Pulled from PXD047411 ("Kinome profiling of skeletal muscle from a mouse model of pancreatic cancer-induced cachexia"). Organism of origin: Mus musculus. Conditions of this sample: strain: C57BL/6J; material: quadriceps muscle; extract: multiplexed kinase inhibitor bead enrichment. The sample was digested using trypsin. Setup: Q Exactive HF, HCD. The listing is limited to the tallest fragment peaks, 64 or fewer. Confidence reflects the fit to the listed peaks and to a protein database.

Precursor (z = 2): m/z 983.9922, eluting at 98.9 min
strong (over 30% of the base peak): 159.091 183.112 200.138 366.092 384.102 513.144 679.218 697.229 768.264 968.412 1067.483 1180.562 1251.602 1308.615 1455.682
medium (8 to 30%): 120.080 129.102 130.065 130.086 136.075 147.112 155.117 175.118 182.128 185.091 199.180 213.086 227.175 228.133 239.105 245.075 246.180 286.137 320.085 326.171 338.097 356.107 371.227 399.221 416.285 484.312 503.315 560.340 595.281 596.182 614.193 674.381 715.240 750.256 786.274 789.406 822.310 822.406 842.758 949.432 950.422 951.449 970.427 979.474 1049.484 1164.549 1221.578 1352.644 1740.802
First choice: ILDGIFSGNVEQVQEYR
Match confidence: 99%
Chemical formula: C87H135N23O29 | Monoisotopic mass: 1965.9796 Da | Error: -5.0 ppm | Matched intensity: 20% | Bonds covered: 10 of 16 | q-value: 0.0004 | Observed mass: 1965.970 Da | Peptide ends: one end was not made by the enzyme | Order taken from the database: D3-G4, N9-V10, Q12-V13, Q14-Y16
Peak identities: 120.080 F immonium | 136.075 Y immonium | 175.118 y1+ | 199.180 a2+ | 227.175 b2+ | 371.227 a4+ | 399.221 b4+ | 595.281 y4+ | 822.406 y6+ | 951.449 y7+ | 1164.549 y9+ | 1221.578 y10+ | 1308.615 y11+ | 1455.682 y12+ | 1740.802 y15+